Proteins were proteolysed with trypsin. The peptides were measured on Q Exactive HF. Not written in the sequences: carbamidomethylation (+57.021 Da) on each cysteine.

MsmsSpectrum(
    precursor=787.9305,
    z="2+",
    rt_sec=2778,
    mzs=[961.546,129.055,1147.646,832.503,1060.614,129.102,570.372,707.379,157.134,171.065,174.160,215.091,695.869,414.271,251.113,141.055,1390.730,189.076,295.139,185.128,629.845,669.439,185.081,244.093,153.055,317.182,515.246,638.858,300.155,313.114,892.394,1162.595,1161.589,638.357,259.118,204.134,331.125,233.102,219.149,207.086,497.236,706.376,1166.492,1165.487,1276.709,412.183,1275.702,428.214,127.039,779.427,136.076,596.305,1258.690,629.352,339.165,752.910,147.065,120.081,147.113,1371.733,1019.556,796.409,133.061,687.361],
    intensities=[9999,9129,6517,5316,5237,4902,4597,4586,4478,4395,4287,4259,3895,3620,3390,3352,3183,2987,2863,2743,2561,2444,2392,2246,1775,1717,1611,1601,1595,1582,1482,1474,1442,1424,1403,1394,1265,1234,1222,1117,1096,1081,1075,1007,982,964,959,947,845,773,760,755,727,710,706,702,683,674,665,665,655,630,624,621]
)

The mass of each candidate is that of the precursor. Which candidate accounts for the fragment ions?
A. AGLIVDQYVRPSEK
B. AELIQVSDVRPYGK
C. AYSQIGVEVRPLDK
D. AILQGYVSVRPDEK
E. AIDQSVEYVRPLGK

E, that is, AIDQSVEYVRPLGK.

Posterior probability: 99%
Fragment assignments: 129.10 is y1-H2O; 136.08 is Imm-Y; 147.11 is y1; 157.13 is a2; 185.13 is b2; 204.13 is y2; 244.09 is internal DQ; 300.16 is b3; 313.11 is internal DQS-H2O; 331.13 is internal DQS; 414.27 is y4; 428.21 is b4; 497.24 is b5-H2O; 515.25 is b5; 570.37 is y5; 596.31 is b6-H2O; 629.35 is y11-H2O^2; 629.85 is y11-NH3^2; 638.36 is y11^2; 638.86 is y11^2 13C; 669.44 is y6; 687.36 is y12-NH3^2; 695.87 is y12^2; 832.50 is y7; 961.55 is y8; 1060.61 is y9; 1147.65 is y10; 1161.59 is b10; 1162.60 is b10 13C; 1275.70 is y11; 1276.71 is y11 13C; 1371.73 is b12; 1390.73 is y12